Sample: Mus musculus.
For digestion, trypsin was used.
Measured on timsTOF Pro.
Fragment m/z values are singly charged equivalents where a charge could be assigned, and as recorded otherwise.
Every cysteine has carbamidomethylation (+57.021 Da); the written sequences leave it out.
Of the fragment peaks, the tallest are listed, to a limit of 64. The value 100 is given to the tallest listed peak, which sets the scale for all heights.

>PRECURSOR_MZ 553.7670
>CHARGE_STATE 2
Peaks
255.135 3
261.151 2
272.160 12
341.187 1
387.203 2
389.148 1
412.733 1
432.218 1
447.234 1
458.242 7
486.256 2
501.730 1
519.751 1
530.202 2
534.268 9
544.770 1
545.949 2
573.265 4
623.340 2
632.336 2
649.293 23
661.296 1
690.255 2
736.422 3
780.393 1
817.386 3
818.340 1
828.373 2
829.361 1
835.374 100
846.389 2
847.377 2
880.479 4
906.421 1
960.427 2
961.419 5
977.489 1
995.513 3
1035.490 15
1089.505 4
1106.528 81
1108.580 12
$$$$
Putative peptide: AK(lac)WDSWNK, 90%
PTMs: lactylation on K2; Explained intensity: 82%; Protein: Acyl-CoA-binding protein (Dbi, P31786); Location: 54-61; Taxon: Mus musculus; Measured neutral mass: 1105.519 Da; Order not fixed by the main ion series: none
Ions assigned: b2-NH3 = 255.135, y2 = 261.151, b2 = 272.160, int. K(lac)W = 387.203, int. WDS = 389.148, y3 = 447.234, b3 = 458.242, y4 = 534.268, precursor-H2O++ = 544.770, b4 = 573.265, y5 = 649.293, y6-NH3 = 818.340, b6-H2O = 828.373, b6-NH3 = 829.361, y6 = 835.374, b6 = 846.389, b7 = 960.427, y7 = 1035.490, precursor = 1106.528